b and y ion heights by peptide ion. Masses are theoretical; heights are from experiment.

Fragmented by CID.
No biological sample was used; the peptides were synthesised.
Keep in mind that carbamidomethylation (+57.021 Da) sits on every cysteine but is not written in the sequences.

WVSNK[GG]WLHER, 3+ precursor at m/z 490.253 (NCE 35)
175.119 2 y1
221.114 2 y3^2
277.656 1 y4^2
286.155 9 b2
304.162 3 y2
370.696 3 y5^2
441.220 13 y3
458.227 3 b6^2
514.769 1 b7^2
548.786 5 y7^2
554.305 6 y4
583.299 6 b8^2
592.302 100 y8^2
641.836 25 y9^2
647.820 14 b9^2
740.384 2 y5

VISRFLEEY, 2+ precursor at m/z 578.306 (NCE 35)
182.081 39 y1
213.160 11 b2
228.650 3 b4^2
311.124 26 y2
423.248 12 b7^2
440.166 19 y3
456.293 7 b4
472.230 2 y7^2
487.769 91 b8^2
528.772 2 y8^2
553.250 3 y4
603.361 6 b5
700.319 5 y5
716.445 62 b6
845.488 100 b7
856.420 2 y6
943.452 60 y7
974.531 74 b8

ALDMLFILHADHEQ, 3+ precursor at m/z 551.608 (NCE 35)
185.128 6 b2
300.155 5 b3
368.654 2 y6^2
425.196 2 y7^2
431.196 2 b4
481.738 6 y8^2
527.791 2 b9^2
528.205 4 y4
544.280 1 b5
599.242 1 y5
611.814 17 y10^2
677.335 22 y11^2
691.348 1 b6
734.848 100 y12^2
753.874 1 b13^2
791.390 4 y13^2

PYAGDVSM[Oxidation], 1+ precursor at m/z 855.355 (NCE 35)
253.085 9 y2
261.123 7 b2
332.160 11 b3
352.154 2 y3
389.182 13 b4
467.181 1 y4
504.209 100 b5
524.202 16 y5
595.239 44 y6
603.277 85 b6
690.309 64 b7
758.303 10 y7

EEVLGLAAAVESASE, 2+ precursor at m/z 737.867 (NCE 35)
235.092 10 y2
259.092 5 b2
358.161 79 b3
393.162 10 y4
471.245 19 b4
522.204 48 y5
528.266 7 b5
621.273 57 y6
641.350 57 b6
692.310 69 y7
712.388 43 b7
763.347 40 y8
783.425 43 b8
834.384 57 y9
854.462 55 b9
947.468 10 y10
953.530 64 b10
1004.490 50 y11
1082.573 21 b11
1117.573 100 y12
1169.605 5 b12
1240.642 17 b13
1327.674 24 b14

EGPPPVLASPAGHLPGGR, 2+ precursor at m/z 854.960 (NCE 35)
386.215 35 y4
478.230 1 b5
499.299 8 y5
577.298 4 b6
636.358 3 y6
662.356 3 b14^2
664.875 4 y14^2
690.382 7 b7
693.379 5 y7
713.402 18 y15^2
761.928 100 y16^2
764.416 2 y8
790.439 22 y17^2
848.451 6 b9
861.469 15 y9
948.501 29 y10
1019.538 33 y11
1073.563 1 b12
1132.622 18 y12
1210.621 4 b13
1323.706 16 b14
1328.743 9 y14
1425.796 7 y15

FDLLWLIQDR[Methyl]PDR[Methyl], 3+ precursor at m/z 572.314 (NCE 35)
189.135 4 y1
201.111 2 y3^2
263.103 12 b2
286.169 3 y4^2
304.162 1 y2
343.683 4 y5^2
376.187 23 b3
401.214 7 y3
407.712 11 y6^2
464.254 26 y7^2
489.271 22 b4
520.796 56 y8^2
613.836 100 y9^2
657.864 8 b10^2
670.378 32 y10^2
675.350 11 b5
686.358 5 y5
726.920 60 y11^2
763.904 4 b12^2
784.433 5 y12^2
788.434 7 b6
901.518 4 b7

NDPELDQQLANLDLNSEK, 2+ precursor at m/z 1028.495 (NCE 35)
363.187 4 y3
456.173 4 b4
477.230 6 y4
569.257 7 b5
590.314 8 y5
684.284 4 b6
705.341 20 y6
800.912 3 y14^2
812.342 5 b7
818.425 12 y7
865.434 2 y15^2
913.960 100 y16^2
932.468 37 y8
940.401 13 b8
971.474 5 y17^2
1003.505 35 y9
1053.485 15 b9
1116.589 22 y10
1124.522 18 b10
1238.565 7 b11
1244.648 10 y11
1351.649 13 b12
1372.707 11 y12
1466.676 7 b13
1487.734 14 y13
1579.760 4 b14
1600.818 4 y14
1693.803 3 b15
1909.877 1 b17

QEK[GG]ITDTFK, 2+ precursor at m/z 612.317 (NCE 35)
258.108 5 b2
294.181 24 y2
357.693 3 b5^2
395.229 100 y3
415.206 2 b6^2
465.730 4 b7^2
483.766 89 y7^2
500.246 13 b3
510.256 35 y4
539.264 6 b8^2
548.288 28 y8^2
613.330 2 b4
714.378 5 b5
724.388 62 y6
829.405 14 b6
930.453 1 b7
966.525 20 y7
1077.521 11 b8

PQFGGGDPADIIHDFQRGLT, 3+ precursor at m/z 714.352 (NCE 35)
226.119 7 b2
373.187 4 b3
430.208 2 b4
446.272 1 y4
487.230 9 b5
543.788 2 y9^2
544.251 3 b6
574.331 2 y5
600.330 8 y10^2
653.315 3 b13^2
657.844 5 y11^2
659.278 13 b7
693.362 3 y12^2
721.399 5 y6
741.889 45 y13^2
784.362 2 b15^2
799.402 3 y14^2
827.368 4 b9
836.426 9 y7
856.424 9 y16^2
884.934 34 y17^2
942.395 6 b10
954.953 2 b18^2
958.469 100 y18^2
973.485 11 y8
1011.495 4 b19^2
1022.498 3 y19^2
1055.479 3 b11
1086.569 3 y9
1168.563 2 b12
1199.653 2 y10
1482.770 2 y13

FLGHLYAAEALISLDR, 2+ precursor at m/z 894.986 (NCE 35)
290.146 4 y2
403.230 3 y3
437.235 2 b8^2
455.240 15 b4
490.262 28 y4
568.324 42 b5
593.816 1 b11^2
603.346 17 y5
693.874 1 b13^2
716.430 16 y6
731.388 34 b6
736.399 20 y13^2
750.417 2 b14^2
764.910 16 y14^2
787.467 23 y7
802.425 30 b7
821.452 8 y15^2
873.462 25 b8
916.510 25 y8
987.547 53 y9
1002.504 14 b9
1058.584 58 y10
1073.542 11 b10
1186.625 15 b11
1221.647 100 y11
1299.710 19 b12
1334.731 36 y12
1386.742 2 b13
1471.790 1 y13
1499.826 1 b14
1528.812 3 y14
1614.853 5 b15